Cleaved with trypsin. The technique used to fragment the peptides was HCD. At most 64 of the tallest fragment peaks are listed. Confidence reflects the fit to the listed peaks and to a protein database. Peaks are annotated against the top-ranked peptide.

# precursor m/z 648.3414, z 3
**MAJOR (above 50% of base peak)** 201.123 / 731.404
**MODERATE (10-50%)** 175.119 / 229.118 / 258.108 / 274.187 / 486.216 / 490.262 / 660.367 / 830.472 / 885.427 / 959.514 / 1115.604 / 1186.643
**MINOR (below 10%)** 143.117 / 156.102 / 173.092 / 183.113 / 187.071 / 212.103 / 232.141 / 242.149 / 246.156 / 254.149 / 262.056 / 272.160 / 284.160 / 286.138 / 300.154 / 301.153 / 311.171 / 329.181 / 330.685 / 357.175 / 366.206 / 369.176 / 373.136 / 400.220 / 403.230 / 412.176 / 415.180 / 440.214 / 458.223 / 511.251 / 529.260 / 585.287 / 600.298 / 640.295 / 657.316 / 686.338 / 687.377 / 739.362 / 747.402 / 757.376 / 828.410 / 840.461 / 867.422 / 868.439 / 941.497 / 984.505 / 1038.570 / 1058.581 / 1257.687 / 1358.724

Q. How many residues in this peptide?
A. 19 amino acid residues.

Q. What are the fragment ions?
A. K(ac) immonium 143.12, TA internal 173.09, y1 175.12, AD internal 187.07, a2 201.12, b2 229.12, AK[Acetyl] internal 242.15, ADA internal 258.11, a3 272.16, y2 274.19, DAV internal 286.14, b3 300.15, AK[Acetyl]S-H2O internal 311.17, AK[Acetyl]S internal 329.18, y5++ 330.69, ADAV internal 357.18, y6++ 366.21, y3 403.23, b4 415.18, a5 458.22, b5 486.22, y4 490.26, b6 585.29, y5 660.37, b7 686.34, y6 731.40, b8-H2O 739.36, b8 757.38, b9 828.41, y7 830.47, b10-H2O 867.42, b10 885.43, y8-H2O 941.50, y8 959.51, b11 984.51, y9 1058.58, y10 1115.60, y11 1186.64, y12 1257.69, y13 1358.72

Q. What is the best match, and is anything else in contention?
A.
1. DIADAVTAAGVEVAK[Acetyl]SEVR - good, 90%

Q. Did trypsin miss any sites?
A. No missed sites.

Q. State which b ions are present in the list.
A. b2, b3, b4, b5, b6, b7, b8, b9, b10 and b11.

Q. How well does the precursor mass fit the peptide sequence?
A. Against the calculated m/z of 648.3409, the error is +0.8 ppm.